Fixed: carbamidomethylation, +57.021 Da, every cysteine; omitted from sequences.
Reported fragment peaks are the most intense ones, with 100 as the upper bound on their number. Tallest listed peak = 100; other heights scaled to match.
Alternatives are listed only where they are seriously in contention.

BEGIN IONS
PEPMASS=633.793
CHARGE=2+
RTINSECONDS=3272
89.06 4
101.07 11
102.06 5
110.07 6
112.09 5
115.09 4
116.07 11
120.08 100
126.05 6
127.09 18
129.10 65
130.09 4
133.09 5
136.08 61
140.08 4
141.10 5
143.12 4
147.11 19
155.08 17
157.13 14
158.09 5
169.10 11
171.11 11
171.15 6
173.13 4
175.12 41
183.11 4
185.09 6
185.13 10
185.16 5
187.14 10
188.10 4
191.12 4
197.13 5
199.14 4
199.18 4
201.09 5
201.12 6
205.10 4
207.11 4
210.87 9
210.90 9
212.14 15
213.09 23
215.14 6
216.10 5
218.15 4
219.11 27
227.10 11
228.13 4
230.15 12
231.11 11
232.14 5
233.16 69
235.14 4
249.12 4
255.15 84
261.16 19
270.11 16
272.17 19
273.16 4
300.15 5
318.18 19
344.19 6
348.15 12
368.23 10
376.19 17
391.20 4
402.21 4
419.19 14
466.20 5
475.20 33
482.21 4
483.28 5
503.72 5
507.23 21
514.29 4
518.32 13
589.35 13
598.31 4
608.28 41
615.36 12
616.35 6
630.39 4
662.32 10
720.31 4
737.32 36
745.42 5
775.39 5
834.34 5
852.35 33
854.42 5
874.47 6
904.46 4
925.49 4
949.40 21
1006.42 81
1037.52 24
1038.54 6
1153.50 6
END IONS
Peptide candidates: {"IFGPDETMSNR": 0.99}
Chemical formula: C53H83N15O19S; Monoisotopic mass: 1265.5710 Da; Explained intensity: 46%; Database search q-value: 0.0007; Residues the ladder does not order: I1-F2, S9-N10
Peak assignments: 102.06 (imm E), 112.09 (imm R-NH3), 120.08 (imm F), 127.09 (int(GP-CO)), 155.08 (int(GP)), 158.09 (y1-NH3+), 175.12 (y1+), 185.09 (int(PD-CO)), 205.10 (int(FG)), 213.09 (int(PD)), 233.16 (a2+), 261.16 (b2+), 270.11 (int(GPD)), 318.18 (b3+), 376.19 (y3+), 466.20 (y8-H2O++), 475.20 (y8++), 503.72 (y9++), 507.23 (y4+), 608.28 (y5+), 737.32 (y6+), 834.34 (y7-H2O+), 852.35 (y7+), 949.40 (y8+), 1006.42 (y9+)

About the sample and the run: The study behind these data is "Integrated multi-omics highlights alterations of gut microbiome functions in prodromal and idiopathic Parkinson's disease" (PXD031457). The sample: organism: human gut metagenome; material: feces. Cleaved with trypsin. The instrument used was Q Exactive HF.